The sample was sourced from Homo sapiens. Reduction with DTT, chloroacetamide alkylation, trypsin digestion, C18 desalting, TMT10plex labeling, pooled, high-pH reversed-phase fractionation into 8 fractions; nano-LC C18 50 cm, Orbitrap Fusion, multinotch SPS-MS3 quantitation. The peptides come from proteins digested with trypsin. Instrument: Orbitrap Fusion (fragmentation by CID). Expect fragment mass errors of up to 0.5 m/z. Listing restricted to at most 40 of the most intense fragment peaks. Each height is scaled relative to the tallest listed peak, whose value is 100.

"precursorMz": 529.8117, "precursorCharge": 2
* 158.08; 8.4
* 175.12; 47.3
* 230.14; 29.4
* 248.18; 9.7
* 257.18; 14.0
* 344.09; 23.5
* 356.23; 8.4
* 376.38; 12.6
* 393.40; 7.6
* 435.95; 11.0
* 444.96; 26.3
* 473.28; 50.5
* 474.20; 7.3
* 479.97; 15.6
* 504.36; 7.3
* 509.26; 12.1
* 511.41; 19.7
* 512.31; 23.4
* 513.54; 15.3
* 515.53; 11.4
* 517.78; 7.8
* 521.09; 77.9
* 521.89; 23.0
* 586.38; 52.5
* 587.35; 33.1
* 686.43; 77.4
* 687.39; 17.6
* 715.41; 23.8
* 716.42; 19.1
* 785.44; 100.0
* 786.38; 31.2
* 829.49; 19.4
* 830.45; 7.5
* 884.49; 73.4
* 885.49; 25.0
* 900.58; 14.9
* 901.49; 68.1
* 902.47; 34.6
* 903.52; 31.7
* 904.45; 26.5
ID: [TMT6plex]-NEGGVVVR
Probability: 99%
PTMs: a TMT 6/10/11-plex tag on the N-terminus; Calculated mass: 1057.6083 Da; Error: +0.5 ppm; Bond coverage: 5 of 7; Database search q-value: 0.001; Residues whose order the peaks leave open: G3-V5
Peak identities:
158.08  y1-NH3
175.12  y1
257.18  y2-NH3
344.09  b1
356.23  y3-NH3
473.28  b2
474.20  b2 isotope
512.31  b3-H2O or y5-NH3
521.09  p-H2O 2+
586.38  y6
686.43  b5
687.39  b5 isotope
715.41  y7
785.44  b6
786.38  b6 isotope
884.49  b7
885.49  b7 isotope